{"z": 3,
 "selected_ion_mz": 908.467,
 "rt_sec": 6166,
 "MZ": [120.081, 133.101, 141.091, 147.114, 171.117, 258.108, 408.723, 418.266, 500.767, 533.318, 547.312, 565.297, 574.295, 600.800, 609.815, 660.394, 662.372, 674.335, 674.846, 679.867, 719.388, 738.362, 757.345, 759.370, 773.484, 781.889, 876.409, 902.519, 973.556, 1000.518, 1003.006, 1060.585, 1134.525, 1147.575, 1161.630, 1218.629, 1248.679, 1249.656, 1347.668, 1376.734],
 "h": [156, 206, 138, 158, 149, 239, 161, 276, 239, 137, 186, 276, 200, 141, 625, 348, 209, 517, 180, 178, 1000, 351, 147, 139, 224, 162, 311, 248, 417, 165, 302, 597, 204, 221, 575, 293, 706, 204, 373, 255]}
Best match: (cam)-KPIHADPPSFAEQSTSAEILETGIK
Reliability: favoured, 65%
Also possible: other [outside chance, 35%]
Observed mass: 2722.379 Da
Peak assignments: 120.081 (imm(F)) | 147.114 (y1) | 258.108 (internal-EQ) | 408.723 (b7^2) | 418.266 (y4) | 500.767 (b9^2) | 533.318 (b4) | 547.312 (y5) | 565.297 (b10-H2O^2) | 574.295 (b10^2) | 600.800 (b11-H2O^2) | 609.815 (b11^2) | 660.394 (y6) | 674.335 (b12^2) | 679.867 (y13-H2O^2) | 719.388 (b6) | 738.362 (b13^2) | 773.484 (y7) | 781.889 (b14^2) | 902.519 (y8) | 973.556 (y9) | 1000.518 (b9) | 1003.006 (y19^2) | 1060.585 (y10) | 1147.575 (b10) | 1161.630 (y11) | 1218.629 (b11) | 1248.679 (y12) | 1347.668 (b12) | 1376.734 (y13)

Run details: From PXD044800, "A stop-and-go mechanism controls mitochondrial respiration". The sample comes from Saccharomyces cerevisiae. The sample: material: mitochondria. Protease for the digest: trypsin. The instrument in this experiment was Orbitrap Exploris 480.